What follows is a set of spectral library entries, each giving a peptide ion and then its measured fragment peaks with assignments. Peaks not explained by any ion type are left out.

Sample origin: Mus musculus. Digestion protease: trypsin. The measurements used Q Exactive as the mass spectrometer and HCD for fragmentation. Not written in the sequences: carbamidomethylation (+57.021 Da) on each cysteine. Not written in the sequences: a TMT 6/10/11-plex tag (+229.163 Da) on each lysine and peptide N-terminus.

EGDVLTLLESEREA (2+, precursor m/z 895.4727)
199.072	2	int(ES-H2O)
201.087	6	y_2-H2O
217.082	6	int(ES)
230.170	44	tag ion
331.218	14	a_1
358.172	8	y_3-NH3
359.213	19	b_1
375.198	19	y_3
416.235	11	b_2
504.241	3	y_4
531.262	100	b_3
591.274	23	y_5
630.330	26	b_4
715.418	2	a_5
720.315	4	y_6
743.414	21	b_5
786.424	6	b_12(2+)
826.452	18	b_6-H2O
833.400	5	y_7
844.462	21	b_6
886.464	7	prec-H2O(2+)
939.534	9	b_7-H2O
946.486	4	y_8
957.546	12	b_7
1047.529	7	y_9
1070.632	6	b_8
1160.617	7	y_10
1199.663	4	b_9
1259.688	19	y_11
1431.740	8	y_13
Est. probability: 0.99

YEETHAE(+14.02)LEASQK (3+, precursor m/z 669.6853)
102.055	3	Imm-E
110.072	100	Imm-H
209.104	3	int(HA)
211.119	3	int(TH-CO)
215.103	5	int(AE(+14.02))
230.170	57	tag ion
239.114	4	int(TH)
243.135	2	int(LE)
310.151	2	int(THA)
376.275	37	y_1
393.233	6	b_1
436.211	22	b_5-H2O(2+)
445.216	73	b_5(2+)
471.730	3	b_6-H2O(2+)
480.735	46	b_6(2+)
487.307	6	y_2-NH3
494.281	2	a_2
504.334	11	y_2
522.276	11	b_2
552.264	19	b_7(2+)
591.366	26	y_3
608.805	3	b_8(2+)
623.321	6	a_3
651.318	26	b_3
662.403	24	y_4
724.370	6	a_4
734.355	17	b_4-H2O
752.366	46	b_4
773.436	6	y_5-H2O
791.445	14	y_5
861.432	3	a_5
889.424	7	b_5
904.531	8	y_6
960.460	3	b_6
1047.588	4	y_7
1118.621	2	y_8
Est. probability: 0.90

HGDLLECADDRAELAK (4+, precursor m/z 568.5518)
102.056	7	Imm-E
133.043	6	Imm-C(cam)
184.119	9	b_1(2+)
212.629	3	b_2(2+)
215.139	3	int(LE-CO)
230.170	27	tag ion
243.134	4	int(LE)
270.143	45	b_3(2+)
272.136	2	int(DR)
326.685	14	b_4(2+)
339.234	3	a_1
367.229	9	b_1
376.276	26	y_1
383.227	2	b_5(2+)
424.250	4	b_2
447.313	24	y_2
450.281	2	y_6-NH3(2+)
458.793	25	y_6(2+)
472.215	2	int(DRAE)
516.307	38	y_7(2+)
539.278	100	b_3
560.397	11	y_3
573.820	13	y_8(2+)
609.339	12	y_9(2+)
624.368	6	a_4
652.361	46	b_4
680.842	3	y_10-NH3(2+)
689.354	24	y_10(2+)
689.439	4	y_4
737.452	3	a_5
744.869	7	y_11-H2O(2+)
753.875	10	y_11(2+)
760.479	4	y_5
765.446	8	b_5
810.421	2	y_12(2+)
876.485	2	b_6-H2O
894.488	3	b_6
Est. probability: 0.99